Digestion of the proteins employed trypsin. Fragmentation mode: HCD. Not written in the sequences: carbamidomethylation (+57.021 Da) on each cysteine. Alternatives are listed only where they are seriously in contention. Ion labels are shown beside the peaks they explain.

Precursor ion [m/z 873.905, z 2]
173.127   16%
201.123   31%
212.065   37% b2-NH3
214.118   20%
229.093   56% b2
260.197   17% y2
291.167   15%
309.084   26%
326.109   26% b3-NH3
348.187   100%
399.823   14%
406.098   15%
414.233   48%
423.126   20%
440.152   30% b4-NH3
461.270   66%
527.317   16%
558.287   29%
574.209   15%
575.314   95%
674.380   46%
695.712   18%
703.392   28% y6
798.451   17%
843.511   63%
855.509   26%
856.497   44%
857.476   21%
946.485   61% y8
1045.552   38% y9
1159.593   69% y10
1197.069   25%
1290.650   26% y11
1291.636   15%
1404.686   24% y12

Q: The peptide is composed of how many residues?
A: Residue count: 15.

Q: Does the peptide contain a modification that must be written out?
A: No, nothing to report.

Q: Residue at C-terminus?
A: K (lysine).

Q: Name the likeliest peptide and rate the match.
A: NNNNMNVNENTDIIK (secure, 99%)

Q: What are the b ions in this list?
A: b2.

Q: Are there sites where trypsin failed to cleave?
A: There are none.

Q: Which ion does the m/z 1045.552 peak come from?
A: Assignment for m/z 1045.552: y9, i.e. the last 9 residues (VNENTDIIK), charge 1+.

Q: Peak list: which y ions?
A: y2, y6, y8, y9, y10, y11 and y12.